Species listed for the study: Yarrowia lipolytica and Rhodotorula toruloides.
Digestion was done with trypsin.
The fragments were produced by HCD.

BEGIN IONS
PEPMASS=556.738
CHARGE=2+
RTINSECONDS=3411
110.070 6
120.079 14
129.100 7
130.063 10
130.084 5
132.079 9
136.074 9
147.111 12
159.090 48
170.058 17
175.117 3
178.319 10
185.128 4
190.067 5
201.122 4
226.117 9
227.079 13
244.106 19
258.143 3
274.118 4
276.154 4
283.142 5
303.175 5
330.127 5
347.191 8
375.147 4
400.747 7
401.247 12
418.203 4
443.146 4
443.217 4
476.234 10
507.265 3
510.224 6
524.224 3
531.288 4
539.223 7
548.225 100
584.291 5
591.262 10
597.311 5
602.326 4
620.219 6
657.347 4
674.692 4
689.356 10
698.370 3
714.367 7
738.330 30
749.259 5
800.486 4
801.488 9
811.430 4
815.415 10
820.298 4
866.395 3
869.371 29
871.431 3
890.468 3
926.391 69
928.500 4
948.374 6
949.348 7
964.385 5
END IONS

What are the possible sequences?
WGMFDEAEK (very high)

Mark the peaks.
147.111 -> y1, 276.154 -> y2, 347.191 -> y3, 476.234 -> y4, 591.262 -> y5, 738.330 -> y6, 869.371 -> y7, 926.391 -> y8, 244.106 -> b2, 375.147 -> b3, 129.100 -> y1-H2O, 130.084 -> y1-NH3, 258.143 -> y2-H2O, 548.225 -> precursor-NH3^2+, 330.127 -> EAE internal, 120.079 -> imm F, 159.090 -> imm W

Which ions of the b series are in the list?
b2 and b3.

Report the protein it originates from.
Pentatricopeptide repeat protein (Rt10032_c05g2466, A0A511KDH9, Rhodotorula toruloides), residues 937 to 945; the same sequence is also encoded elsewhere (other genes: 1).

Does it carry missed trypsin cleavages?
None.

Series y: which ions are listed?
y1, y2, y3, y4, y5, y6, y7 and y8.